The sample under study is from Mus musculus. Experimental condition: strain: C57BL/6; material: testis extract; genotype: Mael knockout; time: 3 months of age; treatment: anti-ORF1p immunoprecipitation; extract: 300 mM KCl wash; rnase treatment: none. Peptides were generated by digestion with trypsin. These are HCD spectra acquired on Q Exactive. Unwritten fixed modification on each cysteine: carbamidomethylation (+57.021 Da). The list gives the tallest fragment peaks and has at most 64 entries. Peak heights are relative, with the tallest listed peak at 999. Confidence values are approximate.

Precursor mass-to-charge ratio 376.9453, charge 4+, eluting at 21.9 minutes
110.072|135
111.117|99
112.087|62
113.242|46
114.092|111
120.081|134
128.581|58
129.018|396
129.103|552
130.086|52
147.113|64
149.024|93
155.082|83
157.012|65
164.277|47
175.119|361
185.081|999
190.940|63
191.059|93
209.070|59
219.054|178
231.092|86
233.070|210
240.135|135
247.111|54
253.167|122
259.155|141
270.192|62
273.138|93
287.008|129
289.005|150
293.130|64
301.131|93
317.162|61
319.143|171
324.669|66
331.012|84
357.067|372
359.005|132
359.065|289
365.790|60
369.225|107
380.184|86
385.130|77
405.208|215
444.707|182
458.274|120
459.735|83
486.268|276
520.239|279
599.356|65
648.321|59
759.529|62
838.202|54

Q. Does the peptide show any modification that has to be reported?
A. Nope.

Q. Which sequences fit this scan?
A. LRSELEEKDTER
Confidence in the match: 0.99

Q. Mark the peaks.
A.
112.087  immonium R-NH3
175.119  y1
253.167  b2-NH3
270.192  b2
324.669  y5 2+
380.184  y6-H2O 2+
405.208  y3
444.707  y7-H2O 2+
458.274  a4
486.268  b4
520.239  y4
599.356  b5
648.321  y5